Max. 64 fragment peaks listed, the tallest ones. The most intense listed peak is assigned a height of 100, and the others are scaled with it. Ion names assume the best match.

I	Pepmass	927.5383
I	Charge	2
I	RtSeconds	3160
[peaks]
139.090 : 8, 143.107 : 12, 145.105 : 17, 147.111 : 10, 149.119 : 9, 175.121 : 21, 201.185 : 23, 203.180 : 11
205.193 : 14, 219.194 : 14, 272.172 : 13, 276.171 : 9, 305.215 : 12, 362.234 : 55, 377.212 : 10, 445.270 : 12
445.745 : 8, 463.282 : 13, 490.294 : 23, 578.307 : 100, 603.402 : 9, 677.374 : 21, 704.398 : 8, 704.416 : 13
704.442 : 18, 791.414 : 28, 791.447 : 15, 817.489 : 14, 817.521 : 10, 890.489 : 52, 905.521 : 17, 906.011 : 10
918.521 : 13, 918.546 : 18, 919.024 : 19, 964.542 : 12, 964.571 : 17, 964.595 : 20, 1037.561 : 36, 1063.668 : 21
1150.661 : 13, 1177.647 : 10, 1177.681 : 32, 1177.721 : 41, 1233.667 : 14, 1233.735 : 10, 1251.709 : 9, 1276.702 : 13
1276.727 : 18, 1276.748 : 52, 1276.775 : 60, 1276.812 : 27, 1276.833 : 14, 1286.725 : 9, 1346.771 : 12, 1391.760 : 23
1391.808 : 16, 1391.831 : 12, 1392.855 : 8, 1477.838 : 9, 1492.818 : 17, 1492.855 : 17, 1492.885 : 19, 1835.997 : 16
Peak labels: 175.12 y1, 276.17 y2, 305.22 cleaved tag, 362.23 b1, 377.21 y3, 445.27 b2-H2O, 463.28 b2, 490.29 y4, 578.31 b3, 677.37 b4, 704.44 y6, 791.41 b5, 817.52 y7, 890.49 b6, 918.52 precursor-H2O 2+, 919.02 precursor-NH3 2+, 964.57 y8, 1037.56 b7, 1063.67 y9, 1150.66 b8, 1177.68 y10, 1233.67 b9-H2O, 1251.71 b9, 1276.78 y11, 1346.77 b10-H2O, 1391.81 y12, 1477.84 b11, 1492.86 y13
Putative peptide: [+304.2054]-GTDVNVFITILTTR [near certain]
Intensity explained: 54%
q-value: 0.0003
Measured neutral mass: 1853.062 Da
Residues the ladder does not order: none

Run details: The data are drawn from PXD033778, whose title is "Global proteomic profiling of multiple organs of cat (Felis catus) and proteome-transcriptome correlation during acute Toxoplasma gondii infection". Sample species: Felis catus. Recorded for this sample: time: 7 days post-infection. Protein digestion was performed with trypsin. Measured on TripleTOF 5600.